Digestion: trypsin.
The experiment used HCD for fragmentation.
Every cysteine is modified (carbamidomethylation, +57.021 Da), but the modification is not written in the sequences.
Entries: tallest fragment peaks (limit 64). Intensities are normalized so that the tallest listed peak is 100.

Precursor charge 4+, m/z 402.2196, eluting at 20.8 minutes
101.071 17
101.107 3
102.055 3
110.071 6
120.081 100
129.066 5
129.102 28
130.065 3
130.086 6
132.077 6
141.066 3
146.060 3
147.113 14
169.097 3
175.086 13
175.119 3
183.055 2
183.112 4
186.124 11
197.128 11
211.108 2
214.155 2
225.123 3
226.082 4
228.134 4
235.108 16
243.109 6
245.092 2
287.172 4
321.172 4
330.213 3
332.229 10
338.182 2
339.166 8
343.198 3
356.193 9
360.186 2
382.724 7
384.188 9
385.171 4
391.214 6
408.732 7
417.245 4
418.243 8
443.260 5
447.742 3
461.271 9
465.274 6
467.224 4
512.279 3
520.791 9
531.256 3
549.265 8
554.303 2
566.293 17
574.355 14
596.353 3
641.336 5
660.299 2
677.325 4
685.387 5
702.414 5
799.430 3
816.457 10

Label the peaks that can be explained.
120.081 → immonium F
129.102 → y1-H2O
101.071 → immonium Q
574.355 → y5
147.113 → y1
186.124 → b2
332.229 → y3
816.457 → y7
461.271 → y4
520.791 → y9-NH3^2
384.188 → b4-H2O
356.193 → internal-QLN
339.166 → b6^2
549.265 → b5
408.732 → y7^2
130.086 → y1-NH3
465.274 → y8^2
243.109 → internal-NQ
702.414 → y6
443.260 → y4-H2O
685.387 → y6-NH3
385.171 → b4-NH3
228.134 → internal-LN
287.172 → b3
677.325 → b6
531.256 → b5-H2O
169.097 → b2-NH3
102.055 → immonium E
799.430 → y7-NH3
101.107 → a1
343.198 → y6-NH3^2
660.299 → b6-NH3

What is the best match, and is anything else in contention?
KGTDFQLNQLEGKK
Estimated probability: 99%

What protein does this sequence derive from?
Serotransferrin (Tf, Q921I1), residues 122 to 135; it is shared, with other genes numbering 1.

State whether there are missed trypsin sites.
2; cleavage was missed after K1 and K13.